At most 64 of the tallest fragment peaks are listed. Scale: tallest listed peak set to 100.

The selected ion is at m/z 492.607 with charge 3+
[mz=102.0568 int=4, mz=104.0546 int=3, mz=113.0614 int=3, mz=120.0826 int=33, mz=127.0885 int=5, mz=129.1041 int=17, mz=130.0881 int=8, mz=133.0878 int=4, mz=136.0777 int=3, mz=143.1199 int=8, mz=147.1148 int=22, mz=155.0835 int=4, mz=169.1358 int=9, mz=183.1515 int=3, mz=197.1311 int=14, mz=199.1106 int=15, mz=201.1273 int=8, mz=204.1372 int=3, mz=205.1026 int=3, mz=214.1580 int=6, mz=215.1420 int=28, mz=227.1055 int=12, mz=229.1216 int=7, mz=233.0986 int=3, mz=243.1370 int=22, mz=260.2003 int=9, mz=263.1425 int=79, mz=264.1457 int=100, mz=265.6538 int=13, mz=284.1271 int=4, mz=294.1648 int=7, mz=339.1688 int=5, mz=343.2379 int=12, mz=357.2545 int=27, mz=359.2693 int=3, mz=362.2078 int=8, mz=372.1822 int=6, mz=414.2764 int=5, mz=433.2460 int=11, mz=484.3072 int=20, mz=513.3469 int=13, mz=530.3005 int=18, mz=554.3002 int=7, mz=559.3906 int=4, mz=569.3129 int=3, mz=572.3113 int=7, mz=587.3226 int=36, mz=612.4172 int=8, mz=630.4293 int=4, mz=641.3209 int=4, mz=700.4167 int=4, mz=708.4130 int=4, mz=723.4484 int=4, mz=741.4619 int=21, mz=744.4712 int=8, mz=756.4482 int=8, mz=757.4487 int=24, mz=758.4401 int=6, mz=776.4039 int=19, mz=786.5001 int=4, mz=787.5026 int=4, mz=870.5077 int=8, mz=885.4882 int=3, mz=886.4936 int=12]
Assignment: KNDITFGIGPAGTGK
Match confidence: 99%
Mods: none | Chemical formula: C65H106N18O21 | Calculated monoisotopic mass: 1474.7780 Da | Explained intensity: 29% | Backbone bonds with an ion: 8 of 14 | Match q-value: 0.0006 | Protein match: PhoH-like protein (RAK27_04865, A0AAW9JN08) | Position in protein: 130-144 | Species: Carnobacterium maltaromaticum | Neutral mass: 1474.799 Da
Fragment assignments:
  120.0826 Imm-F
  129.1041 y1-H2O
  130.0881 y1-NH3
  147.1148 y1
  204.1372 y2
  265.6538 y6++
  294.1648 y7++
  362.2078 y4
  433.2460 y5
  530.3005 y6
  554.3002 b5-H2O
  569.3129 y7-H2O
  572.3113 b5
  587.3226 y7
  776.4039 b7
  886.4936 y10-H2O
Apparently also in the isolation window: QLNATVVLK/2 at m/z 493.31, with y2 260.2003, y3 359.2693, y5 559.3906, y6 630.4293, y7 744.4712

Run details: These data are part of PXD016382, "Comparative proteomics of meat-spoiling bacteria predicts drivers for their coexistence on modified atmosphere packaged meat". Sample details: material: bacterial cells; medium: meat simulation medium; time: exponential growth phase. Digest: trypsin. The spectra come from Q Exactive HF-X, and fragmentation was by HCD.